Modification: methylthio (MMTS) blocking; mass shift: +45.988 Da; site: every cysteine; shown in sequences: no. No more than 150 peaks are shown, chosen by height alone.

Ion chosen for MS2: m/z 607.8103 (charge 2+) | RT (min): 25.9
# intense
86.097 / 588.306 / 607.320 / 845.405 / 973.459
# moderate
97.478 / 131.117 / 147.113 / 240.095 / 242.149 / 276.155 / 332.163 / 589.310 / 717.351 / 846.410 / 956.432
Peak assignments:
mz,ion
588.306,y5+
86.097,imm(L/I)
973.459,y8+
845.405,y7+
242.149,b2+
717.351,y6+
956.432,y8-NH3+
846.410,y7+ M+1
589.310,y5+ M+1
Plausible peptides:
  LQQQEPQTSR, strong, 90%
Mass error: +0.8 ppm | Bonds covered: 4 of 9 | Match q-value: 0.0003 | Measured neutral mass: 1213.606 Da | Order taken from the database: L1-Q2, P6-R10

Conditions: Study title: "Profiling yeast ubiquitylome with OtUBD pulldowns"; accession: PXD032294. Organism(s): Saccharomyces cerevisiae. Cleavage enzyme: trypsin. Instrument of acquisition: Q Exactive.